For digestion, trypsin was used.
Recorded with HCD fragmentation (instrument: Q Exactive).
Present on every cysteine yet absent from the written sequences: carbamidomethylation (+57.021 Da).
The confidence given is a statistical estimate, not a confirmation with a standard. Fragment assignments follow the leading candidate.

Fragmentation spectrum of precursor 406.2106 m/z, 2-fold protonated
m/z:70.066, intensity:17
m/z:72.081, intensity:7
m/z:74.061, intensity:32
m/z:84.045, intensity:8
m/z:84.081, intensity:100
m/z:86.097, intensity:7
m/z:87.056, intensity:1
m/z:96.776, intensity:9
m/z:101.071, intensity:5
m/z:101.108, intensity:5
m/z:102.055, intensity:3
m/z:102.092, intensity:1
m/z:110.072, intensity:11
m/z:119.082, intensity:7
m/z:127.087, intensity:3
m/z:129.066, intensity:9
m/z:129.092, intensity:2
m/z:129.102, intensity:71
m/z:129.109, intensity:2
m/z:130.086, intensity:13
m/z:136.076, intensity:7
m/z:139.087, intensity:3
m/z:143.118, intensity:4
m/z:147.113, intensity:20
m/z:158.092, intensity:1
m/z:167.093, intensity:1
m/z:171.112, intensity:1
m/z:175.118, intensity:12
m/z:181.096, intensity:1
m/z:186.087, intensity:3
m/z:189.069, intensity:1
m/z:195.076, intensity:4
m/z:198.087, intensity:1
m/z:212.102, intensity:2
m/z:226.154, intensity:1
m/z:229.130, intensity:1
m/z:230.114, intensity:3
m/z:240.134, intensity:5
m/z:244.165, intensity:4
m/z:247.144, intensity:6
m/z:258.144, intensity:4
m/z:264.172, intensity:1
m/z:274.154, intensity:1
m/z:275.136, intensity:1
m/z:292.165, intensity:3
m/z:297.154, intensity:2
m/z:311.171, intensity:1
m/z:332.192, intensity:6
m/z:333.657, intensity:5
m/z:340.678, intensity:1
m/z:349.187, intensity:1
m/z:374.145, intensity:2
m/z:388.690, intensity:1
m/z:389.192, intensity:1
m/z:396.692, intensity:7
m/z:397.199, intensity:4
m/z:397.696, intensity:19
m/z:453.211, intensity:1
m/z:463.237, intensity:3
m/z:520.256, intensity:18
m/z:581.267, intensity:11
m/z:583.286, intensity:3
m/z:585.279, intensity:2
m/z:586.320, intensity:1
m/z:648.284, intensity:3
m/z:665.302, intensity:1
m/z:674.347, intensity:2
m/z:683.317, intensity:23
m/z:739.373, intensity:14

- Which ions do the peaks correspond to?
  [(147.11, "y1 +K"), (332.19, "y3 +GQ"), (463.24, "y4 +M"), (520.26, "y5 +G"), (683.32, "y6 +Y"), (292.17, "b2 +KY"), (349.19, "b3 +G"), (665.30, "b6 +MGQ"), (129.10, "y1-18"), (130.09, "y1-17"), (258.14, "y2-17"), (274.15, "b2-18"), (275.14, "b2-17"), (648.28, "b6-17"), (101.11, "a1"), (264.17, "a2"), (397.20, "parent-18^2+"), (397.70, "parent-17^2+"), (84.05, "immonium Q-17"), (84.08, "immonium K-17"), (101.07, "immonium Q"), (136.08, "immonium Y")]

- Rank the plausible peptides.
  KYGMGQK - 99%

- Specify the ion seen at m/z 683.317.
  The identity of the m/z 683.317 peak is y6: the last 6 residues (YGMGQK), charge 1+.

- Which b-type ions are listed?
  b2, b3 and b6.

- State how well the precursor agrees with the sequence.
  Compared with the calculated m/z (406.2102), the error amounts to +1.0 ppm.